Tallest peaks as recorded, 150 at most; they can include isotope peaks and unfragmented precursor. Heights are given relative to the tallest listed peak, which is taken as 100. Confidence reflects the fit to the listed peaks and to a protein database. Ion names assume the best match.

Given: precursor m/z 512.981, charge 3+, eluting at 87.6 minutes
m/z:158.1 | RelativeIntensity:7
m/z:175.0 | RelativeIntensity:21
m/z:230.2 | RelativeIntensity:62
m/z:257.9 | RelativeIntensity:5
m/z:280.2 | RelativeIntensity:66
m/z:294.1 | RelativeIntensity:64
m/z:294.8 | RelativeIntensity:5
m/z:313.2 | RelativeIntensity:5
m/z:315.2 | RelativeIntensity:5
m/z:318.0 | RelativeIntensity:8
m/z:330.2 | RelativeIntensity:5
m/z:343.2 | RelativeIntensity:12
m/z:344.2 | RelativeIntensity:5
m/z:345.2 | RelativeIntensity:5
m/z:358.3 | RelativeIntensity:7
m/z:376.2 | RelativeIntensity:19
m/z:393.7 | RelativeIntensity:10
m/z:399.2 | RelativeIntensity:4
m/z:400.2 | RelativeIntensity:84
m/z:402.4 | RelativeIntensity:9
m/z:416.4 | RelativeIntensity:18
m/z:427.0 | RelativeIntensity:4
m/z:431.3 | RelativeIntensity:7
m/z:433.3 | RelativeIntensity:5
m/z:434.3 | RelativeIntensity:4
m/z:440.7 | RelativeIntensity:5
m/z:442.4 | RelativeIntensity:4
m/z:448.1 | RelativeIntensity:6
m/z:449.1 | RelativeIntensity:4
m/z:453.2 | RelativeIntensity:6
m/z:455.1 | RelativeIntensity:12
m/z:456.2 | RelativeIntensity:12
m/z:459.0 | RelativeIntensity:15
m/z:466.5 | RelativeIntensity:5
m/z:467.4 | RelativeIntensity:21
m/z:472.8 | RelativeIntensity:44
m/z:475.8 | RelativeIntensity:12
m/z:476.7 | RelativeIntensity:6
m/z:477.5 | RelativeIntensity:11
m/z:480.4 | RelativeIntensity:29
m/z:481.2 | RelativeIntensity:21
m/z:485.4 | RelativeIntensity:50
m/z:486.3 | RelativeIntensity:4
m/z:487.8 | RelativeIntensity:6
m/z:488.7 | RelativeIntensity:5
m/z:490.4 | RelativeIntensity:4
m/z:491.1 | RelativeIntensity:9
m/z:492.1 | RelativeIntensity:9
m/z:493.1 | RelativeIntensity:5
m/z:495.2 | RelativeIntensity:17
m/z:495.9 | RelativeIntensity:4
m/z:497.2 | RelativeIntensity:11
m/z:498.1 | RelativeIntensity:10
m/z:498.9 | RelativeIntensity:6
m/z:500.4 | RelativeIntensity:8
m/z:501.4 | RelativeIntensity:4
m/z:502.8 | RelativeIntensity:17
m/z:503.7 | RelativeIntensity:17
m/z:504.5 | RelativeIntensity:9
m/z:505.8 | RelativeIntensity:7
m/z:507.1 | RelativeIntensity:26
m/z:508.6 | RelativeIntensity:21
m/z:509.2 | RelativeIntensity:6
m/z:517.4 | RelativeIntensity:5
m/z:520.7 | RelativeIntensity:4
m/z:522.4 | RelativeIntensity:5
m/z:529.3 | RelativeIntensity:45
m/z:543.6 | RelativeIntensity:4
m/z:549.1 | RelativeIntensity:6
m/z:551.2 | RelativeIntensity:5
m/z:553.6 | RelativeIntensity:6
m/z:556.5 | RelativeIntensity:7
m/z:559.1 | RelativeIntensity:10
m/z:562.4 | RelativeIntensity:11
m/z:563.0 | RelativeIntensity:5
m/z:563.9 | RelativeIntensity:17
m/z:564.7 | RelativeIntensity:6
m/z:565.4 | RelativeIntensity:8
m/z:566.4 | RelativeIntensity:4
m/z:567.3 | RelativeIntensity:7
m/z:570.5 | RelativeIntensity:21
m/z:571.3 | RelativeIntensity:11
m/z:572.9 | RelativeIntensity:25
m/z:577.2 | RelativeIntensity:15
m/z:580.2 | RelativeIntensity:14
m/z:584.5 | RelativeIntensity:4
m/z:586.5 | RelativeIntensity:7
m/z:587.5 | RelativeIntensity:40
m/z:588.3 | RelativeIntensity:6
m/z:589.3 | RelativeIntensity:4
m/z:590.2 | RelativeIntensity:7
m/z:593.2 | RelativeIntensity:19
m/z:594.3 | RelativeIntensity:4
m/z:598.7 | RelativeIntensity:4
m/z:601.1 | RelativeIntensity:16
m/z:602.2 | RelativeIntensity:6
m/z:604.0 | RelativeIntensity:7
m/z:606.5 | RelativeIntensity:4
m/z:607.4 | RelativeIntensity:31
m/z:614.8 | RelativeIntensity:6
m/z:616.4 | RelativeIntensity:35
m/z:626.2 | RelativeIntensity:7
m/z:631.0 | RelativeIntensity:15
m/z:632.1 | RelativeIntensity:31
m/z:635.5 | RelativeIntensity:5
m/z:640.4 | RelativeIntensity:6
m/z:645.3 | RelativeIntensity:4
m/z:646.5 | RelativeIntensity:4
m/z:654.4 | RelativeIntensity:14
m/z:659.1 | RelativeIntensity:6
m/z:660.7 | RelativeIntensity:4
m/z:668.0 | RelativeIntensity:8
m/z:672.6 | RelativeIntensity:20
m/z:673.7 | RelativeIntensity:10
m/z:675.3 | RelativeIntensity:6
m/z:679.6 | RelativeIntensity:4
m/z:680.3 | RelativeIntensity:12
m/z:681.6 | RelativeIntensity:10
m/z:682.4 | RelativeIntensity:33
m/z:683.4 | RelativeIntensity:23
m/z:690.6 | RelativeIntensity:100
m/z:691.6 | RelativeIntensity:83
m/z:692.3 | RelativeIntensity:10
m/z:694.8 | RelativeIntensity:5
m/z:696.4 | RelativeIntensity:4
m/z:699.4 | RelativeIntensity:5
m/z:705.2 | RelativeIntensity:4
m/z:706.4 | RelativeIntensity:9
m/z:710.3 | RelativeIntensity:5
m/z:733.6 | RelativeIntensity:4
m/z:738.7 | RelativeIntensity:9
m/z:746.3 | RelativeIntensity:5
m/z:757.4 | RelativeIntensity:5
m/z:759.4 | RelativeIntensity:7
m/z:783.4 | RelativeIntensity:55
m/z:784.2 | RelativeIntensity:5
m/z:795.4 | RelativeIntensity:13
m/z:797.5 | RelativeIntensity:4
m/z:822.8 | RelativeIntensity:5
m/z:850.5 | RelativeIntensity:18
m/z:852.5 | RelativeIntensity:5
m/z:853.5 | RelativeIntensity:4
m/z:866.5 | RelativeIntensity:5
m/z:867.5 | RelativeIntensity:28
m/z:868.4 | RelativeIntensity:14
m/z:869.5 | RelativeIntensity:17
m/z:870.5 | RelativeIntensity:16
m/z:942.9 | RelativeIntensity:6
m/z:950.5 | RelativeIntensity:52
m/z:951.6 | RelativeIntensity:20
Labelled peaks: y1+ (175.0) | b1++ (294.1) | y3-NH3+ (376.2) | b3++ (416.4) | b4++ (472.8) | y8++ (475.8) | y4+ (480.4) | prec-H2O+++ (507.1) | b5++ (529.3) | b6++ (572.9) | b1+ (587.5) | b1+ 13C (588.3) | y5+ (593.2) | y5+ 13C (594.3) | b7++ (616.4) | b8++ (682.4) | y6+ (706.4) | y8+ (950.5) | y8+ 13C (951.6)
Putative IDs:
#1 (+229.16)-K(+229.16)PFILSSMR (99%)
Modified residues: a TMT 6/10/11-plex tag on the N-terminus and a TMT 6/10/11-plex tag on K1 | Chemical formula: C65[13C]8H123N15[15N]2O16S | Calculated monoisotopic mass: 1535.9264 Da | Matched intensity: 25% | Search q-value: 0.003 | Species: Homo sapiens | Precursor neutral mass: 1535.921 Da | Stretches of unproven order: P2-F3

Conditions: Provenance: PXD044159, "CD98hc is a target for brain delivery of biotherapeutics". This one is from Homo sapiens. Digestion protease: trypsin. MS2 spectra: CID, acquired on Orbitrap Fusion. The fragment scans are low resolution (about ±0.5 m/z).